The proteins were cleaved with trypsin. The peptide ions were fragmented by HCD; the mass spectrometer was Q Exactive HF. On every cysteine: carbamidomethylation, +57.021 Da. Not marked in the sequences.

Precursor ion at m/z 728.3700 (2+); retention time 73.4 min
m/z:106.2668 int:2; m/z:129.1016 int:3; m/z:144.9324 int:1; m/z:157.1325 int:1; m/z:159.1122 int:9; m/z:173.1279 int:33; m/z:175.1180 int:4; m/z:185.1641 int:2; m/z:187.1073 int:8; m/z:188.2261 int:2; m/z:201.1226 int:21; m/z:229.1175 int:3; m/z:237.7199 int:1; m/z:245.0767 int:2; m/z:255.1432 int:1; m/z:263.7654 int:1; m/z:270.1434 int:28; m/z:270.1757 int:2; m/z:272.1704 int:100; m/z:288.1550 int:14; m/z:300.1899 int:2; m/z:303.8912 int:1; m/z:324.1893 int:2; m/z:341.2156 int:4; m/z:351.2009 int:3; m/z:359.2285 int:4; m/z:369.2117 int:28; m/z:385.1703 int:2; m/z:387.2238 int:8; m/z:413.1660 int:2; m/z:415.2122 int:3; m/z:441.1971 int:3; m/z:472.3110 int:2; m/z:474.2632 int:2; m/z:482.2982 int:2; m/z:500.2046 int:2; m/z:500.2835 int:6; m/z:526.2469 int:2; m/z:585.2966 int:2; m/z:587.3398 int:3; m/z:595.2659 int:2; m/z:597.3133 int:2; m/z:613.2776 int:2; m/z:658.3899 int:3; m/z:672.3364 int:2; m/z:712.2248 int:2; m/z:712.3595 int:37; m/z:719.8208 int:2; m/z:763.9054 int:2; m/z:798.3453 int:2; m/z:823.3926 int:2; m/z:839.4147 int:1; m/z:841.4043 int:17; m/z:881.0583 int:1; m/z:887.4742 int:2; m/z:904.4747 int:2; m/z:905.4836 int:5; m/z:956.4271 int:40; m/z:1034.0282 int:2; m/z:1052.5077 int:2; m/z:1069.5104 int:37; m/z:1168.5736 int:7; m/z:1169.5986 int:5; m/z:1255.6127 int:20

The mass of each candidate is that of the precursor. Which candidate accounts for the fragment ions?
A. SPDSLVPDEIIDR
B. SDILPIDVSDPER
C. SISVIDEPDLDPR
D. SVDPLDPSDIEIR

Selected: C, SISVIDEPDLDPR. Number of matched b and y ions: 1 for A, 1 for B, 12 for C and 2 for D.

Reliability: high
Peak identities: 159.1122 int. SV-CO, 173.1279 a2, 175.1180 y1, 187.1073 int. SV, 201.1226 b2, 229.1175 int. ID, 245.0767 int. DE, 255.1432 y2-NH3, 270.1434 b3-H2O, 272.1704 y2, 288.1550 b3, 300.1899 int. ISV, 359.2285 a4, 369.2117 b4-H2O, 387.2238 b4, 441.1971 int. PDLD, 482.2982 b5-H2O, 500.2835 y4, 712.3595 y6, 823.3926 y7-H2O, 841.4043 y7, 956.4271 y8, 1069.5104 y9, 1168.5736 y10, 1255.6127 y11